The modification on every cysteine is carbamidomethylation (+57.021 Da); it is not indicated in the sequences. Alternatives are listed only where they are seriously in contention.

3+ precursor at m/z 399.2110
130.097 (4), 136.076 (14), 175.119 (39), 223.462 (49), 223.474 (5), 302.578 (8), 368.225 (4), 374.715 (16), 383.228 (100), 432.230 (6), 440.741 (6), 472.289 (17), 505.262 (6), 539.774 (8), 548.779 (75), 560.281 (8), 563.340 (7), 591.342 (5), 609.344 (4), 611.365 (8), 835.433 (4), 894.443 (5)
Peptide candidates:
- VSEDHRSPLR, 99%
PTMs: none; Formula: C49H82N18O17; Precursor error: +0.5 ppm; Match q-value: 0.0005; Protein match: Small ribosomal subunit protein uS9c (KK1_031404, A0A151RWQ2); Taxon: Cajanus cajan
Peak assignments: 383.228 = y6²⁺; 548.779 = y9²⁺; 175.119 = y1; 472.289 = y4; 374.715 = y6-NH3²⁺; 611.365 = y5-NH3; 539.774 = y9-H2O²⁺; 440.741 = y7²⁺; 505.262 = y8²⁺; 432.230 = y7-NH3²⁺

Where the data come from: The sample was taken from Cajanus cajan. Sample details: material: leaf. Digestion was done with trypsin. The peptides were measured on Q Exactive HF.